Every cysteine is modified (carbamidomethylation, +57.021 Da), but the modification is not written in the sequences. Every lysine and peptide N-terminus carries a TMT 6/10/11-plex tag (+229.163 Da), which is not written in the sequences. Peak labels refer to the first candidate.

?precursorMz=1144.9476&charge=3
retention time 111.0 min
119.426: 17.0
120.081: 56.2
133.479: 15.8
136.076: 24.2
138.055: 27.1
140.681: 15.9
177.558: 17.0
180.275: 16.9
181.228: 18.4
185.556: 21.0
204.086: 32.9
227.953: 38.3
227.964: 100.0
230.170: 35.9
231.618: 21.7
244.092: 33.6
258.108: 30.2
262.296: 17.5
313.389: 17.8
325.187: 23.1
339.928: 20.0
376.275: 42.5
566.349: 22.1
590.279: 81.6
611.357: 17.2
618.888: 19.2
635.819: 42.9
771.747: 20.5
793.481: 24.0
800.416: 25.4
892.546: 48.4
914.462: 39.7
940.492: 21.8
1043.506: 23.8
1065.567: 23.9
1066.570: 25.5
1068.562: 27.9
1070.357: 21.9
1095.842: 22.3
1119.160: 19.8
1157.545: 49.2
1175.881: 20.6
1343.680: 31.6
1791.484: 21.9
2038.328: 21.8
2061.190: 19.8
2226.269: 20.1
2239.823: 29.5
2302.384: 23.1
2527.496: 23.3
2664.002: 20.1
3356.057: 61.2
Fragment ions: y1 +K 376.275; y2 +W[+3.9949] 566.349; y4 +NI 793.481; y5 +V 892.546; b3 +NMD 590.279; b5 +PL 800.416; b6 +N 914.462; b7 +E 1043.506; b8 +N 1157.545; int(PLN) 325.187; imm. F 120.081; tag ion 230.170
Candidate: NMDPLNENIVSLLQGSQDPFVVNIW[+3.9949]K
Match probability: 0.40

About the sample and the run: The sample was sourced from Drosophila melanogaster. Sample conditions: material: embryos; time: 18-24 h after egg laying; extract: anti-HA immunoprecipitation; mixed conditions: BRWD3-HA IP and Oregon-R control IP, 3 replicates each. For digestion, trypsin was used. Fragmentation by HCD; spectra measured on Orbitrap Fusion.